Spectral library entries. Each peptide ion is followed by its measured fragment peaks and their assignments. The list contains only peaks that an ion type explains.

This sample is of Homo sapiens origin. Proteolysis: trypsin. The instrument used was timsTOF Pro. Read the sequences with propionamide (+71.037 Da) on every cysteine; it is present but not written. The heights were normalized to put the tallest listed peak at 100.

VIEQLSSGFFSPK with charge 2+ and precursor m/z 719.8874
(314.203 6%) = a3,(331.201 20%) = y3,(342.205 12%) = b3,(371.192 16%) = int(IEQ),(442.265 6%) = a4,(452.252 6%) = b4-H2O,(460.259 5%) = y4-H2O,(470.258 9%) = b4,(478.269 15%) = y4,(540.280 7%) = y10-H2O++,
(583.346 5%) = b5,(625.336 10%) = y5,(682.357 26%) = y6,(751.370 6%) = y7-H2O,(769.389 54%) = y7,(838.417 6%) = y8-H2O,(856.419 100%) = y8,(951.488 3%) = y9-H2O,(969.506 48%) = y9,(1080.526 5%) = y10-NH3,
(1097.559 23%) = y10,(1226.612 20%) = y11
Reliability: high, 99%